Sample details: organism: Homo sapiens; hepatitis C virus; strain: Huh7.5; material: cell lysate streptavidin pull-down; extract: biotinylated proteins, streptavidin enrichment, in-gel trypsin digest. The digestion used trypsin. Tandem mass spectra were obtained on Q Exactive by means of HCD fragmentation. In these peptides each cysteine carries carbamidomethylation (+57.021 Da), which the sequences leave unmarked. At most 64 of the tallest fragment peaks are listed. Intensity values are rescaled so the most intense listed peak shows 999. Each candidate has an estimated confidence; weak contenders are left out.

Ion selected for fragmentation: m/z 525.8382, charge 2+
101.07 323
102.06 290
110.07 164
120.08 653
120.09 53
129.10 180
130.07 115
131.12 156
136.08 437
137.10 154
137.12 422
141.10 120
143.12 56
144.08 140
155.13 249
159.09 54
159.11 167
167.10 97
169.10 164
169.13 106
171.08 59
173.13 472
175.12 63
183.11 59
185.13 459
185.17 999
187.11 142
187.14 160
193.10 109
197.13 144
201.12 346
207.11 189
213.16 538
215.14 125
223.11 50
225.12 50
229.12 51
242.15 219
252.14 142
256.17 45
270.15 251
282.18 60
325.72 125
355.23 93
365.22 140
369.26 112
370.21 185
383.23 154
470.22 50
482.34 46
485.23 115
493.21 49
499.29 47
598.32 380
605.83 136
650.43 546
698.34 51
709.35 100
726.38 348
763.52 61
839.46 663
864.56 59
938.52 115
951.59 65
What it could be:
* VSTLPAITLK(+8) - 0.99
Modified residues: a heavy SILAC label on K10
Protein match: Cathepsin D (CTSD, P07339)
Neutral mass: 1049.662 Da
Residues the ladder does not order: P5-A6, T8-L9
Fragment assignments: 155.13 (y1+) | 369.26 (y3+) | 482.34 (y4+) | 650.43 (y6+) | 325.72 (y6++) | 763.52 (y7+) | 864.56 (y8+) | 951.59 (y9+) | 187.11 (b2+) | 137.12 (y1-H2O+) | 169.10 (b2-H2O+) | 270.15 (b3-H2O+) | 383.23 (b4-H2O+) | 159.11 (a2+)